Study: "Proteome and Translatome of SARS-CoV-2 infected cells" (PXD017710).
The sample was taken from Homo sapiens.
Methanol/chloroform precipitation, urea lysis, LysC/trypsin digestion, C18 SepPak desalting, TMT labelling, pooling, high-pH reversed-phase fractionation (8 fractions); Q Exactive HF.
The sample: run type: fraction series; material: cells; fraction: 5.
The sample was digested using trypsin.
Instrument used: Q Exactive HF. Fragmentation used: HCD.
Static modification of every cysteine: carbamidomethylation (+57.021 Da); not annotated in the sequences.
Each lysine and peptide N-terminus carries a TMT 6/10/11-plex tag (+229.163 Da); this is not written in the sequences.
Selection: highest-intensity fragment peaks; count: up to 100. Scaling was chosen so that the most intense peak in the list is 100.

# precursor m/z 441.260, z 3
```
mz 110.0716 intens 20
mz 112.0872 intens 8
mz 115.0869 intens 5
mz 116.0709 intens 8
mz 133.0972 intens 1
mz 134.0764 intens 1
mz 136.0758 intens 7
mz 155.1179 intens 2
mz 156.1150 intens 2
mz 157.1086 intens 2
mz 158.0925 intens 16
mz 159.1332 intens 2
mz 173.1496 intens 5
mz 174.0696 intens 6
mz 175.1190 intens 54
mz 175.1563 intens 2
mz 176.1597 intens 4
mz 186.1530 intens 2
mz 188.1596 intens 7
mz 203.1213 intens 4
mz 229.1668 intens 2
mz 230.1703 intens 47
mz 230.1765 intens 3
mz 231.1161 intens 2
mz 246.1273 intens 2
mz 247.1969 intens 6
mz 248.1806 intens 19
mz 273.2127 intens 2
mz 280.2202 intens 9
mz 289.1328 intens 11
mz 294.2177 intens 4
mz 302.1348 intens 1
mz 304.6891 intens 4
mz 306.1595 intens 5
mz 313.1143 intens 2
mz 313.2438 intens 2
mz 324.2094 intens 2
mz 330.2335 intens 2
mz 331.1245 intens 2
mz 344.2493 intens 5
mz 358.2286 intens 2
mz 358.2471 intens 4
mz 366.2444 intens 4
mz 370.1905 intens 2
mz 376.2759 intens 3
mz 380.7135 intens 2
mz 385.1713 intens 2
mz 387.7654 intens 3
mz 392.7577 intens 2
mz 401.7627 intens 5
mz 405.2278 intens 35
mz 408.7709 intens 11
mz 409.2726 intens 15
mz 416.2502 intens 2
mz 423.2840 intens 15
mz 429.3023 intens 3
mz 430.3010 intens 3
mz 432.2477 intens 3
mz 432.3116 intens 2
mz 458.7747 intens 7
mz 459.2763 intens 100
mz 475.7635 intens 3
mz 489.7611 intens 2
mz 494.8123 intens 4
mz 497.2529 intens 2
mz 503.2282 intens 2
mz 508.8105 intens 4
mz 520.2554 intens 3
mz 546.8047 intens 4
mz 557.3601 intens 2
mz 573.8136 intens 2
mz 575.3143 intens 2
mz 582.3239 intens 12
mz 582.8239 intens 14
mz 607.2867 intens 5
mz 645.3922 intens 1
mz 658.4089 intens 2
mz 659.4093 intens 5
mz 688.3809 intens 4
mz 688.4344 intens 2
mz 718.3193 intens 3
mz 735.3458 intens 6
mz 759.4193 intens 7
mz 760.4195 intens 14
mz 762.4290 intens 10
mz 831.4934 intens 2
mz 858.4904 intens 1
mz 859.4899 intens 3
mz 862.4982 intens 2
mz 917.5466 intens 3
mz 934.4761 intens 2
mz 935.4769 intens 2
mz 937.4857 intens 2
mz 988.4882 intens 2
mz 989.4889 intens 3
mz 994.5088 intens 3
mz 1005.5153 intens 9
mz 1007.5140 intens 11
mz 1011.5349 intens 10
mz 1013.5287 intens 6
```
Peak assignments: 175.1190 = y(1) +R, 306.1595 = y(2) +M, 405.2278 = y(3) +V, 520.2554 = y(4) +D, 607.2867 = y(5) +S, 735.3458 = y(6) +Q, 294.2177 = b(1)^2 +K, 358.2471 = b(2)^2 +Q, 401.7627 = b(3)^2 +S, 917.5466 = b(4) +D, 459.2763 = b(4)^2, 508.8105 = b(5)^2 +V, 157.1086 = y(1)-18, 158.0925 = y(1)-17, 289.1328 = y(2)-17, 503.2282 = y(4)-17, 718.3193 = y(6)-17, 392.7577 = b(3)-18^2, 302.1348 = internal SDV, 313.1143 = internal QSD-18, 331.1245 = internal QSD, 112.0872 = immonium R-17, 230.1703 = tag ion
Peptide call: KQSDVMR, almost certain, 99%
Formula: C50[13C]8H102N14[15N]2O16S | Intensity explained: 47% | Species: Homo sapiens | Neutral mass: 1320.758 Da | Order not shown by the fragments: none